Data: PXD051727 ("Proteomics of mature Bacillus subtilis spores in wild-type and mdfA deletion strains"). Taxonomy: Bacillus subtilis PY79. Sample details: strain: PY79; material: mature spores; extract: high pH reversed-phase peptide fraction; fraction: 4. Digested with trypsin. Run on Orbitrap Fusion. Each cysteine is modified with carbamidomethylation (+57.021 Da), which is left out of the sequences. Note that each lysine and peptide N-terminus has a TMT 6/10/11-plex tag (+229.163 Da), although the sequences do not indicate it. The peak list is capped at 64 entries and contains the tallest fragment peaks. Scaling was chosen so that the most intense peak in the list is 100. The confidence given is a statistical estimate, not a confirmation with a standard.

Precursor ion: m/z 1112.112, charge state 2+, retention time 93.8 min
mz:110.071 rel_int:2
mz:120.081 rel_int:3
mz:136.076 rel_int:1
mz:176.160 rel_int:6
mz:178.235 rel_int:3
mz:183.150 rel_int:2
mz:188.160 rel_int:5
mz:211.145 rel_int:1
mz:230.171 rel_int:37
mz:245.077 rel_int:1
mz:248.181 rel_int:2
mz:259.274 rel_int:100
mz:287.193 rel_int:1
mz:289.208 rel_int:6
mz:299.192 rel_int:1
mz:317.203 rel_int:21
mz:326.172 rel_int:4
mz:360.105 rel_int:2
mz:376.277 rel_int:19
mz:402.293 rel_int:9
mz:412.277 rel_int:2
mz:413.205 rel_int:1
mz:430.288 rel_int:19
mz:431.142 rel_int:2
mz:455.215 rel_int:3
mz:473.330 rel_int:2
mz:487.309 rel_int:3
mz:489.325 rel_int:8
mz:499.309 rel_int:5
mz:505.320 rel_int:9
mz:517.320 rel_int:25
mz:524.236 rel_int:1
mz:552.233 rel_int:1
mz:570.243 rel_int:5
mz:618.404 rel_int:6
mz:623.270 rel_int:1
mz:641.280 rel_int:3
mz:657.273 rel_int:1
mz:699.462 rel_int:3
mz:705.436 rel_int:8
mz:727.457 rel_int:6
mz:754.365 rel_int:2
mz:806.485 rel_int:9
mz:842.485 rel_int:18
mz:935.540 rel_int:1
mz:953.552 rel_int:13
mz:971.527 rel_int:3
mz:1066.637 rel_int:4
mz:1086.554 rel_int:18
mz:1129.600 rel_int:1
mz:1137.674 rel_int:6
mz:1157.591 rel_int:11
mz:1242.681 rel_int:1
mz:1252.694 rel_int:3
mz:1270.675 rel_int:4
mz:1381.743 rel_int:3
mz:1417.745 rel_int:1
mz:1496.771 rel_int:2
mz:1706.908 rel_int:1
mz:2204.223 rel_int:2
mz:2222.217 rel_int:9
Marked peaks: 376.277 -> y1 +K; 505.320 -> y2 +E; 618.404 -> y3 +L; 705.436 -> y4 +S; 806.485 -> y5 +T; 953.552 -> y6 +F; 1066.637 -> y7 +I; 1137.674 -> y8 +A; 1252.694 -> y9 +D; 1381.743 -> y10 +E; 1496.771 -> y11 +D; 1706.908 -> y13 +PL; 317.203 -> b1 +S; 430.288 -> b2 +L; 517.320 -> b3 +S; 727.457 -> b5 +PL; 842.485 -> b6 +D; 971.527 -> b7 +E; 1086.554 -> b8 +D; 1157.591 -> b9 +A; 1270.675 -> b10 +I; 1417.745 -> b11 +F; 487.309 -> y2-H2O; 935.540 -> y6-H2O; 412.277 -> b2-H2O; 499.309 -> b3-H2O; 289.208 -> a1; 402.293 -> a2; 489.325 -> a3; 699.462 -> a5; 1129.600 -> a9; 1242.681 -> a10; 183.150 -> int(PL-CO); 211.145 -> int(PL); 245.077 -> int(DE); 326.172 -> int(PLD); 360.105 -> int(DED); 413.205 -> int(SPLD); 431.142 -> int(DEDA); 455.215 -> int(PLDE); 570.243 -> int(PLDED); 641.280 -> int(PLDEDA); 120.081 -> immonium F; 230.171 -> intact tag
Best hit: SLSPLDEDAIFTSLEK
Confidence: 0.99
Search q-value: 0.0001; Source protein: Acetoin:2,6-dichlorophenolindophenol oxidoreductase subunit beta (acoB, O34591)